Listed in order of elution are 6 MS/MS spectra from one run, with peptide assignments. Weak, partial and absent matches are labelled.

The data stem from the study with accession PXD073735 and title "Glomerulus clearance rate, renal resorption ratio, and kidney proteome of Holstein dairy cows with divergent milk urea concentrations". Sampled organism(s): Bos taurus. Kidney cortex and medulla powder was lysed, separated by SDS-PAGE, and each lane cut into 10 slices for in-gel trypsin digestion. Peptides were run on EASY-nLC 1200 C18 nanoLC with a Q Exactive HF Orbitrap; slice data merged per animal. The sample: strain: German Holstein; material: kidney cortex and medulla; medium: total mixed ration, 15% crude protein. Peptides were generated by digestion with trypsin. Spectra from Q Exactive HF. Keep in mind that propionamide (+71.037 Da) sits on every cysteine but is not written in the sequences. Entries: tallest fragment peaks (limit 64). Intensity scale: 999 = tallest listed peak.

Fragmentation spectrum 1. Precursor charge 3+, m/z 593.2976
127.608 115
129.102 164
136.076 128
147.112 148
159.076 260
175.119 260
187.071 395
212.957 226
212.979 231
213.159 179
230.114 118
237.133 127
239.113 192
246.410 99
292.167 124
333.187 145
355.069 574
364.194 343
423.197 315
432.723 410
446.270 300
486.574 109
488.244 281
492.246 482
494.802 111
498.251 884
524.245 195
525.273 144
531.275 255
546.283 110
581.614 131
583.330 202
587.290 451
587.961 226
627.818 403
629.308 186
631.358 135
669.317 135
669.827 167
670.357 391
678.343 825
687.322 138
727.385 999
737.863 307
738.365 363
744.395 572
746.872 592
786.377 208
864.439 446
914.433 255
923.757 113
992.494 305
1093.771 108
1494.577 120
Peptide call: N(+0.98)AVHTYVQHGSHLSAR
Estimated confidence: 0.98
Calculated mass: 1776.8656 Da | Cleavages seen: 13 of 15 | Protein's organism: Bos taurus | Order not fixed by the main ion series: N1-A2, S14-A15
Peak assignments: 727.385 (y7) | 498.251 (y13+++) | 678.343 (y12++) | 746.872 (y13++) | 492.246 (int(TYVQ)) | 587.290 (p-H2O+++) | 864.439 (y8) | 432.723 (y8++) | 627.818 (y11++) | 187.071 (b2) | 670.357 (y6) | 738.365 (y13-NH3++) | 364.194 (y7++) | 423.197 (b4) | 737.863 (y13-H2O++) | 992.494 (y9) | 446.270 (y4) | 488.244 (y9-NH3++) | 159.076 (a2) | 175.119 (y1) | 914.433 (b8) | 531.275 (y14+++) | 786.377 (b7) | 583.330 (y5) | 524.245 (b5) | 239.113 (int(HT)) | 669.827 (y12-NH3++) | 333.187 (y3) | 136.076 (immonium Y) | 237.133 (int(VH)) | 292.167 (y5++) | 546.283 (y10++)

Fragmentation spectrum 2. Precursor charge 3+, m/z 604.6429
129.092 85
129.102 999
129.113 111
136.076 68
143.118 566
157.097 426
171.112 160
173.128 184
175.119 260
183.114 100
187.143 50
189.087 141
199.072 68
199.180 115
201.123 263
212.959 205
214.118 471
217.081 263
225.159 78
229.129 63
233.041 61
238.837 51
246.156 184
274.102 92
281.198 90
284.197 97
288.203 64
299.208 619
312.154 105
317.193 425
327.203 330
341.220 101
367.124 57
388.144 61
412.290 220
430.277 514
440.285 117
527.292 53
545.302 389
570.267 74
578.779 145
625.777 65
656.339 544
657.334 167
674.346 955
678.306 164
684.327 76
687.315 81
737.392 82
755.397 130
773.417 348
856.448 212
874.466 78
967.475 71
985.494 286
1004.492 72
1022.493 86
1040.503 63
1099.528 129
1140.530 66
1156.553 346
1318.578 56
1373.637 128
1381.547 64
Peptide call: GVGIISEGNET(-18.01)VEDIAAR
Estimated confidence: 0.65
Lower-ranked matches: GVGIISEGNE(-18.01)TVEDIAAR [0.20]
Peak assignments (best match): 129.102 (a2) | 674.346 (y6) | 299.208 (a4) | 143.118 (int(GI-CO)) | 656.339 (y6-H2O) | 430.277 (y4) | 214.118 (b3) | 157.097 (b2) | 317.193 (y3) | 545.302 (y5) | 773.417 (y7) | 1156.553 (y11) | 327.203 (b4) | 985.494 (y9) | 201.123 (int(IS)) | 217.081 (int(SE)) | 175.119 (y1) | 412.290 (a5) | 856.448 (y8) | 246.156 (y2) | 173.128 (int(IS-CO)) | 678.306 (y13-NH3++) | 171.112 (int(GI)) | 578.779 (y11++) | 189.087 (int(SE-CO)) | 755.397 (y7-H2O) | 1099.528 (y10) | 440.285 (b5) | 129.113 (immonium R) | 312.154 (int(ET(-18.01)V)) | 183.114 (int(T(-18.01)V)) | 284.197 (int(GII)) | 274.102 (int(SEG)) | 570.267 (y11-NH3++) | 967.475 (y9-H2O) | 199.072 (int(SE-H2O)) | 229.129 (y2-NH3) | 388.144 (int(SEGN)) | 527.292 (y5-H2O)

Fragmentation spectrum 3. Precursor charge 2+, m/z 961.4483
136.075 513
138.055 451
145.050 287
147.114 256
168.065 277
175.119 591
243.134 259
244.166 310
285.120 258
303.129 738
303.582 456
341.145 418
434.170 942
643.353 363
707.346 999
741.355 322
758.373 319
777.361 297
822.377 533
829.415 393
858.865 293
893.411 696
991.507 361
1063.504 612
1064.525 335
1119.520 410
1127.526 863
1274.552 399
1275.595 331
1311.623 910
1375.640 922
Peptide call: SSQMITFSFAN(+0.98)GGVATM(+15.99)R
Estimated confidence: 0.90
Calculated mass: 1920.8710 Da | Cleavages seen: 8 of 17 | Protein's organism: Bos taurus | Order not fixed by the main ion series: S1-Q3, T6-F7, S8-F9, G12-M17
Peak assignments: 707.346 (y7) | 434.170 (b4) | 1375.640 (y13) | 1311.623 (y13-CH4SO) | 1127.526 (y11) | 303.129 (b3) | 893.411 (y9) | 175.119 (y1) | 822.377 (y8) | 829.415 (y9-CH4SO) | 643.353 (y7-CH4SO) | 758.373 (y8-CH4SO) | 777.361 (b7-H2O) | 285.120 (b3-H2O)

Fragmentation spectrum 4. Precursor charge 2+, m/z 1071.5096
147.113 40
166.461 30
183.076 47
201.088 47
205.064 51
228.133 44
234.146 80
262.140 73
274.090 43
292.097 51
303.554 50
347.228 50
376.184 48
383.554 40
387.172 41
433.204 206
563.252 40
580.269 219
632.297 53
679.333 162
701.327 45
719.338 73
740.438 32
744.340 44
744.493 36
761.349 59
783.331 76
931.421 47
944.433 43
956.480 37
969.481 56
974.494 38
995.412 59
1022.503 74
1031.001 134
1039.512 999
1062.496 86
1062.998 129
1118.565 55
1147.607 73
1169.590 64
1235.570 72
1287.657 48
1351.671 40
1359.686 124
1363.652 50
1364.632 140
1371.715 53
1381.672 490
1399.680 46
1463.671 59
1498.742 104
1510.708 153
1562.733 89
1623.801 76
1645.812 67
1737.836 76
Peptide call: GM(+15.99)SLNLEPDNVGVVVFGNDK plus a sodium ion in place of a proton (+21.982 Da), site not determined
Estimated confidence: 0.90
Protein's organism: Bos taurus
Peak assignments: 1039.512 (p-CH4SO++) | 1381.672 (y13) | 580.269 (y5) | 433.204 (y4) | 679.333 (y6) | 1510.708 (y14) | 1062.998 (p-NH3++) | 1498.742 (b15-CH4SO) | 1562.733 (b15) | 1062.496 (p-H2O++) | 1737.836 (y16) | 1623.801 (y15) | 262.140 (y2) | 1147.607 (y11) | 1645.812 (b16-CH4SO) | 761.349 (b7) | 1463.671 (b14) | 995.412 (b9) | 969.481 (y18++) | 632.297 (b6) | 292.097 (b3) | 205.064 (b2) | 1363.652 (y13-H2O) | 376.184 (y3) | 1399.680 (b14-CH4SO) | 228.133 (int(LN)) | 274.090 (b3-H2O) | 387.172 (b4-H2O) | 563.252 (y5-NH3) | 147.113 (y1)

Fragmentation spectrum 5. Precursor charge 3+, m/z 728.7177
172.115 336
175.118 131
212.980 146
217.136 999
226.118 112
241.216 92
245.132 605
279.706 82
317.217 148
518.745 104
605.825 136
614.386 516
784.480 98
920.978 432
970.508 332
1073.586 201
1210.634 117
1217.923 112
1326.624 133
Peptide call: MLVSSEDVLHSW(+15.99)AVPSLGLK
Estimated confidence: 0.40
Peak assignments: 217.136 (a2) | 245.132 (b2) | 614.386 (y6) | 920.978 (y17++) | 970.508 (y18++) | 1073.586 (y10) | 317.217 (y3) | 605.825 (y11++) | 1210.634 (y11) | 784.480 (y8)

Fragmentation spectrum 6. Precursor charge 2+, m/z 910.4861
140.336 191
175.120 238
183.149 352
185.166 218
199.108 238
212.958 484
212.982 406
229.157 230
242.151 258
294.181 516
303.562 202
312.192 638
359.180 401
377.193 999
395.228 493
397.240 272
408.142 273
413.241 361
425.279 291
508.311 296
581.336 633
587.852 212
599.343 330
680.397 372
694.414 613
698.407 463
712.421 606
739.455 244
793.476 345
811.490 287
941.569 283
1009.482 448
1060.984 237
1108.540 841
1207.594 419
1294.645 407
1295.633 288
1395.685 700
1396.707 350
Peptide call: LPTITSVVVPTGYDW(+15.99)R
Estimated confidence: 0.75
Peak assignments: 377.193 (y2) | 1108.540 (y9) | 1395.685 (y12) | 312.192 (b3) | 694.414 (b7-H2O) | 712.421 (b7) | 294.181 (b3-H2O) | 1009.482 (y8) | 1207.594 (y10) | 1294.645 (y11) | 359.180 (y2-H2O) | 413.241 (int(PTIT)) | 183.149 (a2) | 793.476 (b8-H2O) | 599.343 (int(PTITSV)) | 508.311 (b5-H2O) | 425.279 (b4) | 811.490 (b8) | 175.120 (y1) | 199.108 (int(PT))